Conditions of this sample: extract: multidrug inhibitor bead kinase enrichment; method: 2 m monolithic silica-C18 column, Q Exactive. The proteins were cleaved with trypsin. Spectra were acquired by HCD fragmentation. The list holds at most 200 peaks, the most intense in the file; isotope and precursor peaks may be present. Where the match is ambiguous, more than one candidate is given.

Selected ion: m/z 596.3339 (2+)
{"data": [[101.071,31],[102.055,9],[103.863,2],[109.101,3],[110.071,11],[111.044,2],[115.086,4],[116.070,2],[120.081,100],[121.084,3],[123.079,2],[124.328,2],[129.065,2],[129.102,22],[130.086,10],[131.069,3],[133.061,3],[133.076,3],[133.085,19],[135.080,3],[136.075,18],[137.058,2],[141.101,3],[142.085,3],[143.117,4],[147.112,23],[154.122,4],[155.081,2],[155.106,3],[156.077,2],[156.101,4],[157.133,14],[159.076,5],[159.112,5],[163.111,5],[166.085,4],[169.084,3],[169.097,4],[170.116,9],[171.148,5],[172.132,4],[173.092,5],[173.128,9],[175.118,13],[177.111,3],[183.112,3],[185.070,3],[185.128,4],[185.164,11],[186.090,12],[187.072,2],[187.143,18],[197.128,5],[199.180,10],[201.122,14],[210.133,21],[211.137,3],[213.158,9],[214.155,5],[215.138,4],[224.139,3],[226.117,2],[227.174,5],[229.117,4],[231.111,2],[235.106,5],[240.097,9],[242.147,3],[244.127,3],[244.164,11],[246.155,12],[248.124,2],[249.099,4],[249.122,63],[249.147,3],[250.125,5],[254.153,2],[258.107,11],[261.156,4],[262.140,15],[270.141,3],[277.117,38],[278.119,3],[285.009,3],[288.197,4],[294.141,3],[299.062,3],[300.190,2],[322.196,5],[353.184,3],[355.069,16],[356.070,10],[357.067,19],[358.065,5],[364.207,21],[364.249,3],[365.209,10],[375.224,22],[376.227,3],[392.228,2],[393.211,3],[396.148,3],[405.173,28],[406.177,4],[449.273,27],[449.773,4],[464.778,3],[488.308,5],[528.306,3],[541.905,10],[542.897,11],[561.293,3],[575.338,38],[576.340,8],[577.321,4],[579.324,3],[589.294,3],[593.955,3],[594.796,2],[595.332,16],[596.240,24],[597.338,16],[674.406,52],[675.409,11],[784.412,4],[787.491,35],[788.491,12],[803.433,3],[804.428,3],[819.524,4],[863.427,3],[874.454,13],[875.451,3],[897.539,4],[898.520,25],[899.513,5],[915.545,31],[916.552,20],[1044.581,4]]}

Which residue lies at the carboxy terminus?
Lysine (K).

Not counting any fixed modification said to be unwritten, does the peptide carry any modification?
Nope.

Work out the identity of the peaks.
147.112 y1+; 262.140 y2+; 375.224 y3+; 488.308 y4+; 575.338 y5+; 674.406 y6+; 787.491 y7+; 915.545 y8+; 1044.581 y9+; 277.117 b2+; 405.173 b3+; 129.102 y1-H2O+; 130.086 y1-NH3+; 244.127 y2-H2O+; 897.539 y8-H2O+; 898.520 y8-NH3+; 449.273 y8-H2O++; 249.122 a2+; 173.128 internal-SI-CO; 183.112 internal-SI-H2O; 185.164 internal-IV-CO; 199.180 internal-IL-CO; 201.122 internal-SI; 213.158 internal-IV; 214.155 internal-QI-CO; 227.174 internal-IL; 229.117 internal-LD; 240.097 internal-EQ-H2O; 242.147 internal-QI; 258.107 internal-EQ; 300.190 internal-IVS; 101.071 imm Q; 102.055 imm E; 120.081 imm F; 121.084 imm F M+1; 250.125 a2+ M+1; 278.119 b2+ M+1; 376.227 y3+ M+1; 406.177 b3+ M+1; 449.773 y8-H2O++ M+1; 576.340 y5+ M+1; 675.409 y6+ M+1; 788.491 y7+ M+1; 916.552 y8+ M+1

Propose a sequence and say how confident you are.
FEQIVSILDK (confidence 0.99)

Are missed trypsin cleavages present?
No missed sites.

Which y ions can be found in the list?
y1, y2, y3, y4, y5, y6, y7, y8 and y9.

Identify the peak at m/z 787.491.
Ion: y7+. m/z: 787.491. Corresponds to the last 7 residues (IVSILDK), charge 1+.

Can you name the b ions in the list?
b2 and b3.